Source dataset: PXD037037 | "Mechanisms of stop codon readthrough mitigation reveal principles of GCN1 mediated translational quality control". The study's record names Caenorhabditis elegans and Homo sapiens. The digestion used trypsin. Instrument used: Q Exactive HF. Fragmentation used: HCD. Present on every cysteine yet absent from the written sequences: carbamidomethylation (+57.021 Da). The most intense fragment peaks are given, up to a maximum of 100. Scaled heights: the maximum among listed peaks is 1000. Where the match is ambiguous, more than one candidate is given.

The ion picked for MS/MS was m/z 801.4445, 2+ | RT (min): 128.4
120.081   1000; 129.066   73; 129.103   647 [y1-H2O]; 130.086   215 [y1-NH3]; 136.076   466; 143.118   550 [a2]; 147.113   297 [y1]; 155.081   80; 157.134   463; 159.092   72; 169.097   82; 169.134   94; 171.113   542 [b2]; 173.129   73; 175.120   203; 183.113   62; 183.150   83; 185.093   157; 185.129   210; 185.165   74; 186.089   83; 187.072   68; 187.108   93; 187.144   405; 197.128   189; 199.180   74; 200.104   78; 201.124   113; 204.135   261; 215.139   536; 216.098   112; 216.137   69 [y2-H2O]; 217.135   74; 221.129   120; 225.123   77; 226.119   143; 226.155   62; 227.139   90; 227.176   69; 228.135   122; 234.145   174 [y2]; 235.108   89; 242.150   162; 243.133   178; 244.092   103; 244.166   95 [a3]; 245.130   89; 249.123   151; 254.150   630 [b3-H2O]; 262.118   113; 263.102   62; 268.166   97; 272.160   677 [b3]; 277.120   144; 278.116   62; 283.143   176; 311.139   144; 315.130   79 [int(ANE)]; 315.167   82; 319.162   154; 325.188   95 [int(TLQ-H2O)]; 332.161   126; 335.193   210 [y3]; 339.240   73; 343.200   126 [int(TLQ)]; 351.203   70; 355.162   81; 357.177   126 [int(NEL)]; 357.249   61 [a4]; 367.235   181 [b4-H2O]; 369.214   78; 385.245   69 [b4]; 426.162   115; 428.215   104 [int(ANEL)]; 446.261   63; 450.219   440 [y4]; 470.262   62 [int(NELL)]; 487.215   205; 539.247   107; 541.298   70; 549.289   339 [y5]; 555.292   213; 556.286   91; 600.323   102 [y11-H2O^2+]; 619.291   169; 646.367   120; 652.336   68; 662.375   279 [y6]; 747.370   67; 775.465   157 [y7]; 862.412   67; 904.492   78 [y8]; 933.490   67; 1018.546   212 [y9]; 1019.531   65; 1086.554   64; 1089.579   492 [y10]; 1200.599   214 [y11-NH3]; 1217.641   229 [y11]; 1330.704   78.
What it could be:
  GITLQANELLVDTSK (0.99)
PTMs: none; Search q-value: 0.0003; Source protein: Calponin-homology (CH) domain-containing protein (fln-1, U4PBJ9); Position in protein: 1674-1688; Species: Caenorhabditis elegans; Precursor neutral mass: 1600.874 Da; Order taken from the database: G1-I2